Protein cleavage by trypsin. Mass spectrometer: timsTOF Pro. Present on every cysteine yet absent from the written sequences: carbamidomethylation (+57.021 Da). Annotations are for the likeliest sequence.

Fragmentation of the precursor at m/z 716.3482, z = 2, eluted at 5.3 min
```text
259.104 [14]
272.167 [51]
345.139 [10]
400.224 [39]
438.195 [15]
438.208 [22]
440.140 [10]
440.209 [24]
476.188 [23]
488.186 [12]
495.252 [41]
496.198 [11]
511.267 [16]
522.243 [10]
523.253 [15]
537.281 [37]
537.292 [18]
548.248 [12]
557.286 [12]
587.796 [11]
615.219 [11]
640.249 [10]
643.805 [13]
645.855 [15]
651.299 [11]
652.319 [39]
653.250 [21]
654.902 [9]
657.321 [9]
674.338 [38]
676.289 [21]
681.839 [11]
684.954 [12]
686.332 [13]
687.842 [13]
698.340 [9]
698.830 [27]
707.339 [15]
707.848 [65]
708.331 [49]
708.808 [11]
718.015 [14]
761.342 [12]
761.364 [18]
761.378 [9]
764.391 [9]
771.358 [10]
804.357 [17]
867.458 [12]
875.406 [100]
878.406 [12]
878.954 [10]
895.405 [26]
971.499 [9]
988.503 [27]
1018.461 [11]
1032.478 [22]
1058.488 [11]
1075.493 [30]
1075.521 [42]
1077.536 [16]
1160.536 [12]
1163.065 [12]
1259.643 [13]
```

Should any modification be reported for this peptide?
Nope.

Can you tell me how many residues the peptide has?
Peptide length = 13 residues.

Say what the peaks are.
| m/z | ion |
|---|---|
| 272.17 | y2 |
| 400.22 | y3 |
| 537.29 | y4 |
| 674.34 | y5 |
| 761.38 | y6 |
| 875.41 | y7 |
| 438.21 | y7^2 |
| 988.50 | y8 |
| 1075.52 | y9 |
| 587.80 | y10^2 |
| 652.32 | y11^2 |
| 687.84 | y12^2 |
| 557.29 | b6 |
| 895.41 | b9 |
| 1032.48 | b10 |
| 1160.54 | b11 |
| 657.32 | y5-NH3 |
| 1058.49 | y9-NH3 |
| 643.81 | y11-NH3^2 |
| 878.41 | b9-NH3 |
| 707.34 | p-H2O^2 |
| 707.85 | p-NH3^2 |

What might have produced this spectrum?
* GAEVSLNSHHQPR	99%